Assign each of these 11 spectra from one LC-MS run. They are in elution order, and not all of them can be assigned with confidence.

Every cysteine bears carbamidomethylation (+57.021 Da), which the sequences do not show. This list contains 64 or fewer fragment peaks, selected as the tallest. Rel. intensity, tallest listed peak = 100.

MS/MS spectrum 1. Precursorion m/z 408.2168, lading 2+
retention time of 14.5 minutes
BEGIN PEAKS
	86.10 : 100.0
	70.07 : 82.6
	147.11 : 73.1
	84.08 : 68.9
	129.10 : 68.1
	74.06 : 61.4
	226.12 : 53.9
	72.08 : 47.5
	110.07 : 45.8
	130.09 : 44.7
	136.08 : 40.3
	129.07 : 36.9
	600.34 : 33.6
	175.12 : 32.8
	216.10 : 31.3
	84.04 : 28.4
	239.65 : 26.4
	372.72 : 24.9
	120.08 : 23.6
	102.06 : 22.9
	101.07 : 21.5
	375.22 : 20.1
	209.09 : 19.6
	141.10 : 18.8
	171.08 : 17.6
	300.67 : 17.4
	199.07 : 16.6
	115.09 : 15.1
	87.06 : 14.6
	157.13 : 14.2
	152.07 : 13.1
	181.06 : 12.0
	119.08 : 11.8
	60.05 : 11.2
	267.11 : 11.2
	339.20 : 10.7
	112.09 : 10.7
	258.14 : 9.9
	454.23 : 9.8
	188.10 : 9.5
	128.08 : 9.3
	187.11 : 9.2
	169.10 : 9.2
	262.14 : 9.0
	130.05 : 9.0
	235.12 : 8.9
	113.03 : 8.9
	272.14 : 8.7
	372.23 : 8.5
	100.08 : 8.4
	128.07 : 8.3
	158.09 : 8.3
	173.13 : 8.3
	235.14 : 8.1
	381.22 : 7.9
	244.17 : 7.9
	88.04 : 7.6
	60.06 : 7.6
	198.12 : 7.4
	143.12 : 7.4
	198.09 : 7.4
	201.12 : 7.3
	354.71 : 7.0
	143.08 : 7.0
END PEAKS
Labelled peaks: y1 at 147.11, y2 at 262.14, y3 at 375.22, y5 at 600.34, y5(2+) at 300.67, b2 at 216.10, y1-18 at 129.10, y1-17 at 130.09, b2-18 at 198.09, b2-17 at 199.07, a1 at 74.06, a2 at 188.10, int. PQL at 339.20, int. PQLD at 454.23, immonium P at 70.07, immonium Q-17 at 84.04, immonium K-17 at 84.08, immonium L/I at 86.10, immonium N at 87.06, immonium D at 88.04, immonium Q at 101.07
Possible sequences:
1) TNPQLDK, probability 55%
2) anything else, probability 45%

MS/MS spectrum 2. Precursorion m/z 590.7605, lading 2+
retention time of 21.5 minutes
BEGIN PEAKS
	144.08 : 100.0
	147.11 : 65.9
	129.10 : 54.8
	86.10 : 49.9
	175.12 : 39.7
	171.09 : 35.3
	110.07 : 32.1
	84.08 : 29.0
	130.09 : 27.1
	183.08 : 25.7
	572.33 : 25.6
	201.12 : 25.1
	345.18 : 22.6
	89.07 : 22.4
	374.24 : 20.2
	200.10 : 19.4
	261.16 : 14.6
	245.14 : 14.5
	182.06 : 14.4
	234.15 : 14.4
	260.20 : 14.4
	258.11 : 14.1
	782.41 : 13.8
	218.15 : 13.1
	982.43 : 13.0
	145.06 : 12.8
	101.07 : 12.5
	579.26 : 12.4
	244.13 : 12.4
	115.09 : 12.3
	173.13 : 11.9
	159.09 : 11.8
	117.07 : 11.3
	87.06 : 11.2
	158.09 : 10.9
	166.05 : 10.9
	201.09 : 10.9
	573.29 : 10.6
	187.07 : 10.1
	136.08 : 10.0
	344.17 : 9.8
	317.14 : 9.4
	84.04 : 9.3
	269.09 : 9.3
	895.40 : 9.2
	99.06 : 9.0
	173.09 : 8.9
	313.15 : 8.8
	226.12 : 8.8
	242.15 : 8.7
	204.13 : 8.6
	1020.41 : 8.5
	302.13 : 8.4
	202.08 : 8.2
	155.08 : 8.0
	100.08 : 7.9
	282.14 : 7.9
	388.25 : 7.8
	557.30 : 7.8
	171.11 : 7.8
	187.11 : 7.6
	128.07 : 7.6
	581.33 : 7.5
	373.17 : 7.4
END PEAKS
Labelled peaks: none made
Possible sequences: unidentified

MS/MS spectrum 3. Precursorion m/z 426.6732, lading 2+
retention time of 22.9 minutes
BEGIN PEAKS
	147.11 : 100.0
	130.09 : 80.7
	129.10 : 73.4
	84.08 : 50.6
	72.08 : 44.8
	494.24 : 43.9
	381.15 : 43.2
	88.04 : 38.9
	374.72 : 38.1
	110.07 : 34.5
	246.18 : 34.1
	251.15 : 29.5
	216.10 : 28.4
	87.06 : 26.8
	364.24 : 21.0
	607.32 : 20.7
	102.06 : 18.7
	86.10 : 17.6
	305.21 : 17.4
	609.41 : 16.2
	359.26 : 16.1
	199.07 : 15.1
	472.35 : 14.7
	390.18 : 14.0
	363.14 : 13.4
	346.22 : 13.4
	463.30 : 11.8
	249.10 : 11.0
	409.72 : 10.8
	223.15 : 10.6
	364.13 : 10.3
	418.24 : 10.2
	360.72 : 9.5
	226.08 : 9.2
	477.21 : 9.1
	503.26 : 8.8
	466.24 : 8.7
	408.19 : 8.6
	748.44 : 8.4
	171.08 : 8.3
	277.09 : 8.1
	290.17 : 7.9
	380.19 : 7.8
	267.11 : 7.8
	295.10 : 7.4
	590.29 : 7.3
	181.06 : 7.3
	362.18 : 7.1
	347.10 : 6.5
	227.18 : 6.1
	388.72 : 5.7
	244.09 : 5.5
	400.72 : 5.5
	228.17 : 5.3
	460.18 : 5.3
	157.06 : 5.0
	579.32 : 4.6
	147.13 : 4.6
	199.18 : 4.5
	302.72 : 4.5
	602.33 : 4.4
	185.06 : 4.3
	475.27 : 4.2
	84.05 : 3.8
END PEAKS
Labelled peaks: none made
Possible sequences: unknown

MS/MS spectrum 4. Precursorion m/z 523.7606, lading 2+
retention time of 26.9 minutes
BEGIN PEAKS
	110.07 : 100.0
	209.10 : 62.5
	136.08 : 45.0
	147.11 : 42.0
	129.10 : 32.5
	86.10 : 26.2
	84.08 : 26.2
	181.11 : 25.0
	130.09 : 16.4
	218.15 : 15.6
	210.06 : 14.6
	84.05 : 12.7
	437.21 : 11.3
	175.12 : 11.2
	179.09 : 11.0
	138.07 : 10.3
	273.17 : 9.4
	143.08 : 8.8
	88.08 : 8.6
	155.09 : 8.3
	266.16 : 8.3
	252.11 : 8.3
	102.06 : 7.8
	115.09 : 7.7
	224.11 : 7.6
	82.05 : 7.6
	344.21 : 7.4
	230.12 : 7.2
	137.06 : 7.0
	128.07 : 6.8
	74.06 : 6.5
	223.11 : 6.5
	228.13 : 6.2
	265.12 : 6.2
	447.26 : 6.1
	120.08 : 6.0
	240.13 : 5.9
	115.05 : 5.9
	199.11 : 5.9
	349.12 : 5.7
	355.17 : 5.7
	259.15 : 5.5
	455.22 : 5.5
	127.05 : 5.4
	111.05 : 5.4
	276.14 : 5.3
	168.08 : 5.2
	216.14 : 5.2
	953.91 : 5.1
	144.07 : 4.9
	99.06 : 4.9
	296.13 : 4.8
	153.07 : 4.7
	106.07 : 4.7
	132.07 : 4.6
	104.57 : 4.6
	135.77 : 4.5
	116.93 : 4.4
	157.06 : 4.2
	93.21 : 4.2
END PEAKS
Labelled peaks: none made
Possible sequences: no reliable match

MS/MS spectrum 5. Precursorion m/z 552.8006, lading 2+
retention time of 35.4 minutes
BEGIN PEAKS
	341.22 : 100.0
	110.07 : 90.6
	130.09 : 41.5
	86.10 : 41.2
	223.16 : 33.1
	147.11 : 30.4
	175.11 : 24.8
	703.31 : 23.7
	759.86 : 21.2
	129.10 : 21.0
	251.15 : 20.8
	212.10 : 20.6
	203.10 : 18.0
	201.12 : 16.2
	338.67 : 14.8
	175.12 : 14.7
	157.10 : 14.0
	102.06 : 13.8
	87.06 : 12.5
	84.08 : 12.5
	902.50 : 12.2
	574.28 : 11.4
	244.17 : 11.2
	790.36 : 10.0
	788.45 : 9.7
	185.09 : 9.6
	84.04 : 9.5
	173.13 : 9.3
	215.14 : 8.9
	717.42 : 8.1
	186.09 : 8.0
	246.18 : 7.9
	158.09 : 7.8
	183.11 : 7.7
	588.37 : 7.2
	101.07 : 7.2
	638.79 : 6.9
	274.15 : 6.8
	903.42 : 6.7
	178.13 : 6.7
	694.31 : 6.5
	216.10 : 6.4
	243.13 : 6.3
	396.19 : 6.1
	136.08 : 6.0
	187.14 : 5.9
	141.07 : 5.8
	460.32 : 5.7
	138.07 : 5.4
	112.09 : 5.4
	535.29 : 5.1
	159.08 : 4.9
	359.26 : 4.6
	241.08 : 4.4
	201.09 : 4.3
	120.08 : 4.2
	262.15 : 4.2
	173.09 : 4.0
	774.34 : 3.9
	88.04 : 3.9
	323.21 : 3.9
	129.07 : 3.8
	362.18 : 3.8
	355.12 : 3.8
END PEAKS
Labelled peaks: y1 at 147.11, y2 at 246.18, y3 at 359.26, y4 at 460.32, y5 at 588.37, y6 at 717.42, y7 at 788.45, y8 at 902.50, b2 at 203.10, y1-18 at 129.10, y1-17 at 130.09, b2-18 at 185.09, a2 at 175.11, immonium E-18 at 84.04, immonium K-17 at 84.08, immonium L/I at 86.10, immonium N at 87.06, immonium Q at 101.07, immonium E at 102.06
Possible sequences:
1) TTNAEQTLVK, probability 90%
Intensity explained: 34%
Bond coverage: 8 of 9

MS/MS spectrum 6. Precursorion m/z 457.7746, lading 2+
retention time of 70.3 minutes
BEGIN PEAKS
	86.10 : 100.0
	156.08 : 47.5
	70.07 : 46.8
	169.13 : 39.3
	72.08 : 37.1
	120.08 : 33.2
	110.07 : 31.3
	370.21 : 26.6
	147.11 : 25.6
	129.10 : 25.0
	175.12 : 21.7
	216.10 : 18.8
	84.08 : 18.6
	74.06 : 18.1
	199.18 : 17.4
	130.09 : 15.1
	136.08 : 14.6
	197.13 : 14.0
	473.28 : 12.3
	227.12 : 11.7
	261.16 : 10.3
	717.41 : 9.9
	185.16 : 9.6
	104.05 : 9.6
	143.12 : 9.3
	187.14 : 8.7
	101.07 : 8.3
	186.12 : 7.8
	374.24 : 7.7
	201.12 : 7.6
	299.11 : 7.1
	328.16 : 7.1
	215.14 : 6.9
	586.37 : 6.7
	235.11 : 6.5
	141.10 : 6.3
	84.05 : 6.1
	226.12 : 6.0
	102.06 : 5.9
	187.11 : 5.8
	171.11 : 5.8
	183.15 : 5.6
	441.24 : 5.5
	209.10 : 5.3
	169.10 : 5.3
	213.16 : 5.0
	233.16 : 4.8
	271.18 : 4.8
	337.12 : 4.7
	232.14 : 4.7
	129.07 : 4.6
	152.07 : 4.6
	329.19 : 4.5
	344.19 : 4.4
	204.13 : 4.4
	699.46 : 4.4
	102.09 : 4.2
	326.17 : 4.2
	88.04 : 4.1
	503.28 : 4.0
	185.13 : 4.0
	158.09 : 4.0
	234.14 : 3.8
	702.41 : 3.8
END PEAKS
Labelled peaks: y1 at 175.12, y4 at 473.28, y5 at 586.37, y6 at 699.46, b2 at 216.10, b3 at 329.19, y1-17 at 158.09, a1 at 101.07, immonium Q-17 at 84.05, immonium L/I at 86.10
Possible sequences:
1) QSLLIGQR, probability 50%
2) anything else, probability 50%

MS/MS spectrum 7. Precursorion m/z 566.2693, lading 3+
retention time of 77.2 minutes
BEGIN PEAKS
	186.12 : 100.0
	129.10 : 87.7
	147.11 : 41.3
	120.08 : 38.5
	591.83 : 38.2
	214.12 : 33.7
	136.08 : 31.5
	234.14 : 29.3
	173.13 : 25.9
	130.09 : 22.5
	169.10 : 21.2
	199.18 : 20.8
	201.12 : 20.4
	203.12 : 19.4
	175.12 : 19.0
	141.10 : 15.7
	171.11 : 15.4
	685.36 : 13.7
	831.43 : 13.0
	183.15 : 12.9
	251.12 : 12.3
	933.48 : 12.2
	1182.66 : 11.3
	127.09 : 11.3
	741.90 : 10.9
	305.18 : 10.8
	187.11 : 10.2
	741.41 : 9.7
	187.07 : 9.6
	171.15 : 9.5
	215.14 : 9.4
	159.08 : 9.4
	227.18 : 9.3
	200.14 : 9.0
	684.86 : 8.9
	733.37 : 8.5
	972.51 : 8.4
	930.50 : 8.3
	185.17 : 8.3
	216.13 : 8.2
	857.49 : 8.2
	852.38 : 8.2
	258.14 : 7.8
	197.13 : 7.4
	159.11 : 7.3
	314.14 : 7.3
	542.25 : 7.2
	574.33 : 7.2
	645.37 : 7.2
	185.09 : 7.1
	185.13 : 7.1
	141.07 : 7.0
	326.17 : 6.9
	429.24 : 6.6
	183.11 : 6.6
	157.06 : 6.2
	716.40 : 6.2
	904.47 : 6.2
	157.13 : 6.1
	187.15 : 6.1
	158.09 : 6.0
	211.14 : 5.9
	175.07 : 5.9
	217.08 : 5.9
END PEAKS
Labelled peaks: none made
Possible sequences: no confident match

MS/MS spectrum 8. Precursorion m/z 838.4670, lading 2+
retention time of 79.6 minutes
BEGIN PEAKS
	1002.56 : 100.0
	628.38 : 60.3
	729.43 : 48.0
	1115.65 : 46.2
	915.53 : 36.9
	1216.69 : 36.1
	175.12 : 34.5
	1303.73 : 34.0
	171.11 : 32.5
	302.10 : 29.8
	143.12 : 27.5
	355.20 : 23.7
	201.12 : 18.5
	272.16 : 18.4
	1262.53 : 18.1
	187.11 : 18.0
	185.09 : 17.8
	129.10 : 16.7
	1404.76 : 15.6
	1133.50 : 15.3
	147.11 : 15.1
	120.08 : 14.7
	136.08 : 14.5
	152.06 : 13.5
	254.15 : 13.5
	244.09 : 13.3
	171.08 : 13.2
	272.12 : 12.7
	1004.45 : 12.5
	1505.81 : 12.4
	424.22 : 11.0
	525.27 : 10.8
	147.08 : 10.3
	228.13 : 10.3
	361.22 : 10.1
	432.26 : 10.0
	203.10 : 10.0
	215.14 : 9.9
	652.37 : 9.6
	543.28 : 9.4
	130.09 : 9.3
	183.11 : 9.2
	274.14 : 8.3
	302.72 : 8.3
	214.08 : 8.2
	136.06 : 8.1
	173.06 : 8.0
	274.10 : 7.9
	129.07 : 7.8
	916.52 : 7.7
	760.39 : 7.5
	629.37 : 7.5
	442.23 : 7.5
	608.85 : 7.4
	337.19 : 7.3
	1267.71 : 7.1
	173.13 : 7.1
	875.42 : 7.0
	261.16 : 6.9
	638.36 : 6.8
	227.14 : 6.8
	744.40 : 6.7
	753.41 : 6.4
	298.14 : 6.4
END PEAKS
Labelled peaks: none made
Possible sequences: unassigned

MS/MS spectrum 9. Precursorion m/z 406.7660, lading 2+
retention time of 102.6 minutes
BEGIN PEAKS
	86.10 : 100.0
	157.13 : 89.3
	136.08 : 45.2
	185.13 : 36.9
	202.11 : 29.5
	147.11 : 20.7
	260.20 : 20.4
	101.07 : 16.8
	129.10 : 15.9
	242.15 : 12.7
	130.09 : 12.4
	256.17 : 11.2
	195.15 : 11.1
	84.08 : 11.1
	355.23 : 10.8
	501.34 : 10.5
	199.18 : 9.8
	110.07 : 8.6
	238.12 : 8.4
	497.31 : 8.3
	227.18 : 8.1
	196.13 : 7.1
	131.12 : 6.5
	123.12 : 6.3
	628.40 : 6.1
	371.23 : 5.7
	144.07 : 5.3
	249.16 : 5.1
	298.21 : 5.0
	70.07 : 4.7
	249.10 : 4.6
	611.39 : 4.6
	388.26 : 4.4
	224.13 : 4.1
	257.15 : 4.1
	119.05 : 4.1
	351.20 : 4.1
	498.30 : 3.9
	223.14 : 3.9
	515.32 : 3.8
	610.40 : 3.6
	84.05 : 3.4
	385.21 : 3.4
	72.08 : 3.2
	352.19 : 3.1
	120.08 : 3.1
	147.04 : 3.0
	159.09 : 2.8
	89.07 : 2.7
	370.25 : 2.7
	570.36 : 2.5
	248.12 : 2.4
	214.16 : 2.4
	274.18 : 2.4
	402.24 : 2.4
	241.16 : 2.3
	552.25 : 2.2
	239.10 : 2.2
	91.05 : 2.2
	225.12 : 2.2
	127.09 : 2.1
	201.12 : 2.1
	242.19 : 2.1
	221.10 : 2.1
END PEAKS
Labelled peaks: y1 at 147.11, y4 at 402.24, y5 at 515.32, y6 at 628.40, b2 at 185.13, b3 at 298.21, y1-18 at 129.10, y1-17 at 130.09, y4-17 at 385.21, y5-18 at 497.31, y5-17 at 498.30, y5-18(2+) at 249.16, y6-18 at 610.40, a2 at 157.13, int. LI-28 at 199.18, int. LI at 227.18, int. ALIG at 355.23, immonium P at 70.07, immonium K-17 at 84.08, immonium L/I at 86.10
Possible sequences:
1) LALIGTPK, probability 50%
2) anything else, probability 50%

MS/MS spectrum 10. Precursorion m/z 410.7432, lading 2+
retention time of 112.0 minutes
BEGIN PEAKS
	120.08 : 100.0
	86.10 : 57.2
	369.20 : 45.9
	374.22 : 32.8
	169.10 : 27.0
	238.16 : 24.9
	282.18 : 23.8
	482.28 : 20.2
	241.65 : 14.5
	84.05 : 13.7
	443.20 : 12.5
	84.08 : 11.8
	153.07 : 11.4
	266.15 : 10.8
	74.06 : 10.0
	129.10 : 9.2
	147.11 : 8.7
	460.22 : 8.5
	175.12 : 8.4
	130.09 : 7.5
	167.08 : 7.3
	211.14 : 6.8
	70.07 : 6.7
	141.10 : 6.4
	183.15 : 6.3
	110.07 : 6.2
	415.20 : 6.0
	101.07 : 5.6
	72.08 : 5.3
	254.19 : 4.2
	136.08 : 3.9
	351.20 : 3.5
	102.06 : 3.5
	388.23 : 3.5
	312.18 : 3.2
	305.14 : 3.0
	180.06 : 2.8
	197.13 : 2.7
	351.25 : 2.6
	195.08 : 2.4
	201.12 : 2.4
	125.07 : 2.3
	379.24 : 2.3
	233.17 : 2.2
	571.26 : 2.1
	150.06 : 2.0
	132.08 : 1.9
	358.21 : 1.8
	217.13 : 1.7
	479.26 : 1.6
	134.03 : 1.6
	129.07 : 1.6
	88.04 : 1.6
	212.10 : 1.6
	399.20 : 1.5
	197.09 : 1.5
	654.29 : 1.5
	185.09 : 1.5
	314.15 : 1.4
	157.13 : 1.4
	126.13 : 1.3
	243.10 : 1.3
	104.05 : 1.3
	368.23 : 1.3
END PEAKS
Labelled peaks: none made
Possible sequences: not identified

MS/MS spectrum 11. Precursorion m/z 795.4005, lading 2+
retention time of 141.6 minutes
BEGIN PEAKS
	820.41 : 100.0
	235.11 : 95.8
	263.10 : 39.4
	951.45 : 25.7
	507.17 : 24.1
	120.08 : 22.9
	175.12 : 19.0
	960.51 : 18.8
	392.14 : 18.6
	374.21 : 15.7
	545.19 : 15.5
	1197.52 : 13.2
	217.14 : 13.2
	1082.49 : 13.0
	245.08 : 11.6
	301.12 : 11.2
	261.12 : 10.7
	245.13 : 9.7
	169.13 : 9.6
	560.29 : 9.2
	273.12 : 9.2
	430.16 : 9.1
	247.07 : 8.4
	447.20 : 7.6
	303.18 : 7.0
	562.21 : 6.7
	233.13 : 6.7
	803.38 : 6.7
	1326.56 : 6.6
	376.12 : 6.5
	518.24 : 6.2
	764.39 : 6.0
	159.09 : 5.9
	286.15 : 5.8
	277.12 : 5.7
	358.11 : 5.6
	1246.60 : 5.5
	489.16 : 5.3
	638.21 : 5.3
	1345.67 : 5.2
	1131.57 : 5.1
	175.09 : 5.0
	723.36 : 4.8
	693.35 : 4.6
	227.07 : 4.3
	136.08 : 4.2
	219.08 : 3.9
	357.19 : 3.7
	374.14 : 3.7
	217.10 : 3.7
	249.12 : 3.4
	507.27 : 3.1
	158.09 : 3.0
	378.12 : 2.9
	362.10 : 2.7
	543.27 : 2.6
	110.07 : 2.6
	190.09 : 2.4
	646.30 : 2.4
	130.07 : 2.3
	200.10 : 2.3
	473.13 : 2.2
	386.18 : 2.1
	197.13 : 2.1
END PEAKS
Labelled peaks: none made
Possible sequences: not identified
Seems to contain ions of: DFEDMMPYWAQR, charge 2, m/z 794.83; its peaks: y1 at 175.12, b2 at 263.10, y2 at 303.18, y3 at 374.21, b3 at 392.14, b4 at 507.17, y4 at 560.29, b5 at 638.21, y5 at 723.36, y6 at 820.41, y7 at 951.45, y8 at 1082.49, y9 at 1197.52, y10 at 1326.56

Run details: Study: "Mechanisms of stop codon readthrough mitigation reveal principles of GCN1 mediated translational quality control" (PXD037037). The study's record names Caenorhabditis elegans and Homo sapiens. Enzyme: trypsin. For these measurements the instrument was Q Exactive HF and fragmentation was done by HCD.